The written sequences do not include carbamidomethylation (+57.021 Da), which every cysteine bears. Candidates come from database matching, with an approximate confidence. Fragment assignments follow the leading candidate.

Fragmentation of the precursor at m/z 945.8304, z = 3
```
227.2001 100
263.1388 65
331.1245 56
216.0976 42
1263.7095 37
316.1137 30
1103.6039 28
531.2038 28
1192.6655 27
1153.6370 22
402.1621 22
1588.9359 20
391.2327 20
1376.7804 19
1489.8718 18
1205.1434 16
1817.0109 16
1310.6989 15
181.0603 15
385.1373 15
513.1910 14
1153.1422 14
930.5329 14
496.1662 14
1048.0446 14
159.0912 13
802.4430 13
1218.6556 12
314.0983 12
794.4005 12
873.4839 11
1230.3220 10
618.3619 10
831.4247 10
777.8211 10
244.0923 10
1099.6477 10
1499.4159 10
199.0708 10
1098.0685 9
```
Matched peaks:
ion	m/z
y2+ +PF	263.1388
y3+ +K	391.2327
y5+ +QV	618.3619
y10+	1192.6655
y11+ +A	1263.7095
y12+ +L	1376.7804
y13+ +L	1489.8718
y14+ +V	1588.9359
y21++	1103.6039
y22++ +V	1153.1422
y25++ +DAE	1310.6989
b2+ +SQ	216.0976
b3+ +D	331.1245
b4+ +A	402.1621
b5+ +E	531.2038
b2-NH3+	199.0708
b3-NH3+	314.0983
b4-NH3+	385.1373
b5-H2O+	513.1910
internal QD	244.0923
internal DAE	316.1137
y22++ 13C	1153.6370
Proposed peptides:
* SQDAEVGDGTTSVVLLAGEFLKQVKPF: secure, 99%
Elemental formula: C127H203N31O42 | Theoretical neutral mass: 2834.4702 Da | Precursor error: -0.3 ppm | Bond coverage: 13 of 26 | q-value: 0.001 | Protein match: T-complex protein 1 subunit eta (CCT7, Q9VHL2) | Protein positions: 84-110 | Neutral mass: 2834.469 Da

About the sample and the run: organism=Drosophila melanogaster. TurboID proximity labeling in Drosophila ovaries was used to map the proximal proteome of the piRNA biogenesis endoribonuclease Zucchini (Zuc). Biotinylated peptides from ovaries expressing Zuc-TurboID were compared with a control TurboID construct, here a nuclear export signal (NES) TurboID. Experimental condition: material: ovary; genotype: transgenic Zucchini-TurboID; treatment: bait: Zucchini-TurboID; extract: streptavidin-enriched biotinylated peptides. Protease: trypsin. The measurements used Orbitrap Eclipse as the mass spectrometer and HCD for fragmentation.